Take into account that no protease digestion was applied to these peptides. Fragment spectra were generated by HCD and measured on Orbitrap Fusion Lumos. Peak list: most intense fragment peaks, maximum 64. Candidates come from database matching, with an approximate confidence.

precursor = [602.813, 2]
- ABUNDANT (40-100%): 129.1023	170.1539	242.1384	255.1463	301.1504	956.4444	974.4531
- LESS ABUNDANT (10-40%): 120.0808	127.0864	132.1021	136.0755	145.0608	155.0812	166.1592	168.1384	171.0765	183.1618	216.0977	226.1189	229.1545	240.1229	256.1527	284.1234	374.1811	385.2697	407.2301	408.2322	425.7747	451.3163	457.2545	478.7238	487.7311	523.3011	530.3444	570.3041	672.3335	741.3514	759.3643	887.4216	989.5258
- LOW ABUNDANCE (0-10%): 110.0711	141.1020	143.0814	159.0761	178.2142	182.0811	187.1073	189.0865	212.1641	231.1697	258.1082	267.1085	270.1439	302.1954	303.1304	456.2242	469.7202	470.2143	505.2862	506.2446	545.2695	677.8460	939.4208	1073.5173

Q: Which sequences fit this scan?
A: SGASGGKIDNSVL - very strong, 99%

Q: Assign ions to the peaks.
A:
132.1021  y1
145.0608  b2
216.0977  b3
231.1697  y2
301.1504  int(NSV)
303.1304  b4
478.7238  b11-H2O++
487.7311  b11++
545.2695  b7
887.4216  b10
956.4444  b11-H2O
974.4531  b11
989.5258  y10
1073.5173  b12

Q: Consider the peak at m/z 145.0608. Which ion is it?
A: The signal at m/z 145.0608 corresponds to b2, namely the first 2 residues (SG), charge 1+.

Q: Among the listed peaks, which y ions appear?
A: y1, y2 and y10.

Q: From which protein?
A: Apoptosis-inducing factor 1, mitochondrial (AIFM1, O95831), residues 57 to 69.